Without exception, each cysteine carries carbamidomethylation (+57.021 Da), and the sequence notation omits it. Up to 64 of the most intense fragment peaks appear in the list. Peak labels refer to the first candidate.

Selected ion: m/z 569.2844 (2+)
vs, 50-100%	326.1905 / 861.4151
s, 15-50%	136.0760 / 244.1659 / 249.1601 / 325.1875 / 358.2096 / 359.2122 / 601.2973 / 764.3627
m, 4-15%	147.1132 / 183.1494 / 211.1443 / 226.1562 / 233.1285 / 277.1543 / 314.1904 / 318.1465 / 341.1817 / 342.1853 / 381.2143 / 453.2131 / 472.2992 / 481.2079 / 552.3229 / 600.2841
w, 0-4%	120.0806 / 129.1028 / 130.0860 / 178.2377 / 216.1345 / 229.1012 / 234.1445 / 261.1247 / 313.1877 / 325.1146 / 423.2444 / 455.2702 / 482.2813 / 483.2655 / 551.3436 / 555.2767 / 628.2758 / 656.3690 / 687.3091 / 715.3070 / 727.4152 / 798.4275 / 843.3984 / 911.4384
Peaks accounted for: 147.1132 is y1 +K, 234.1445 is y2 +S, 381.2143 is y3 +F, 601.2973 is y5 +GY, 764.3627 is y6 +Y, 861.4151 is y7 +P, 277.1543 is b2 +YL, 129.1028 is y1-H2O, 130.0860 is y1-NH3, 216.1345 is y2-H2O, 843.3984 is y7-H2O, 249.1601 is a2, 183.1494 is internal LP-CO, 211.1443 is internal LP, 233.1285 is internal PY-CO, 261.1247 is internal PY, 318.1465 is internal PYG, 481.2079 is internal PYGY, 628.2758 is internal PYGYF, 715.3070 is internal PYGYFS, 120.0806 is imm(F), 136.0760 is imm(Y)
Plausible peptides: {"YLPYGYFSK": 0.99}
PTMs: none | Monoisotopic mass: 1136.5542 Da | Precursor mass error: -0.0 ppm | Explained intensity: 54% | Backbone bonds with an ion: 6 of 8 | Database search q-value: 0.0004 | Measured neutral mass: 1136.554 Da

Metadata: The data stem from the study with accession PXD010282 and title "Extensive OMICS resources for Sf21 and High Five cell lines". The study's record names Spodoptera frugiperda and Trichoplusia ni. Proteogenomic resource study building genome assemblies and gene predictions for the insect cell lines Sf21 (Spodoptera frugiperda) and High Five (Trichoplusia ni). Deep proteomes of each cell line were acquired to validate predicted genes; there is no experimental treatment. Recorded for this sample: strain: High Five; material: cells; extract: tryptic peptides, high pH reversed-phase prefractionated; method: MaxQuant Andromeda peak list, HCD FTMS. The proteins had been digested by trypsin. Peaks come from MaxQuant's processed lists, in which most multiply charged fragments are given as 1+.